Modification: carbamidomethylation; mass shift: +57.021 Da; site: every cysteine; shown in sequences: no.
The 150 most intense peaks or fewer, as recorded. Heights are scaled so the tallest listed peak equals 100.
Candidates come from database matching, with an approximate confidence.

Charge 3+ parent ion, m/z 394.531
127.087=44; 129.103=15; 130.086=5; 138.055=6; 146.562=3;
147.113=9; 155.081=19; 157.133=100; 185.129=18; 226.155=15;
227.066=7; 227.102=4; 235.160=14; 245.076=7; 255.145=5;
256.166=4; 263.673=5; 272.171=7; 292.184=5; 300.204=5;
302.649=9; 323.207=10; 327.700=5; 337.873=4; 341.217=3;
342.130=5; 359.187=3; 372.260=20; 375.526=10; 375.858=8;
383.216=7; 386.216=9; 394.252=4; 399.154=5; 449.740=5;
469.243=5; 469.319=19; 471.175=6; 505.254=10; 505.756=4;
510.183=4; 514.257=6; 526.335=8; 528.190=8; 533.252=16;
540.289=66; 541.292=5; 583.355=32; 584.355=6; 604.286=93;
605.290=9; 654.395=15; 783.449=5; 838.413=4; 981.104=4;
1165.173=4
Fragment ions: y1 +K 147.113, y3 +PK 372.260, y4 +P 469.319, y4 2+ 235.160, y5 +G 526.335, y5 2+ 263.673, y6 +G 583.355, y6 2+ 292.184, y7 +A 654.395, y7 2+ 327.700, y8 +E 783.449, y9 2+ +D 449.740, y10 2+ +E 514.257, y11 3+ +P 375.526, b2 +GP 155.081, b4 +ED 399.154, b5 +E 528.190, y1-H2O 129.103, y1-NH3 130.086, y8-H2O 2+ 383.216, y10-H2O 2+ 505.254, b5-H2O 510.183, a2 127.087, internal PPK 323.207, internal PED 342.130, internal PEDE 471.175, y11 3+ 13C 375.858, y10-H2O 2+ 13C 505.756, y6 13C 584.355
Top hit: GPEDEAGGPPKK (0.99)
Modifications: none
Elemental formula: C50H80N14O19
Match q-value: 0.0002
From protein: EF-hand domain-containing protein (RvY_04156-1, A0A1D1UU67)
Position in protein: 160-171
Taxon: Ramazzottius varieornatus
Observed mass: 1180.571 Da

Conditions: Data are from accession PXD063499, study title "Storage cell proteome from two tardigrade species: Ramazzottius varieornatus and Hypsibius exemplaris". Organisms in this study: Ramazzottius varieornatus and Hypsibius exemplaris. Conditions of this sample: material: storage cells; treatment: starved 48 h. Digestion: trypsin. Instrument: Orbitrap Exploris 480; fragmentation: HCD.